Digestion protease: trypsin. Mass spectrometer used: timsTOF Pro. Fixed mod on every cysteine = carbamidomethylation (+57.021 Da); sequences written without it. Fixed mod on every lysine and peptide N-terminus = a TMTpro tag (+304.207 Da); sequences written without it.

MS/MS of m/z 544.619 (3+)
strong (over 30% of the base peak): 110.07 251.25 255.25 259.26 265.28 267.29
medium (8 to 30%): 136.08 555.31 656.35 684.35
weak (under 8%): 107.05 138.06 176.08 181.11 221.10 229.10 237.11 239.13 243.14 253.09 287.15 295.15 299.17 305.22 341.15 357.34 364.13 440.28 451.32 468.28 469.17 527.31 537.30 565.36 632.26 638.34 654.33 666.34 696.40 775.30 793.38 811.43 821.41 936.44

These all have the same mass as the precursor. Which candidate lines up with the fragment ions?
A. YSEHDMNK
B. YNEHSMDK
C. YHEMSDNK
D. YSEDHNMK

A.

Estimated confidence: firm, 99%
Annotation: immonium H = 110.07, immonium Y = 136.08, cleaved tag = 305.22, a(1) = 440.28, y(1) = 451.32, b(1) = 468.28, internal SEHD = 469.17, a(2) = 527.31, b(2)-H2O = 537.30, b(2) = 555.31, y(2) = 565.36, a(3) = 656.35, b(3)-H2O = 666.34, b(3) = 684.35, y(3) = 696.40, y(4) = 811.43, b(4) = 821.41, b(5) = 936.44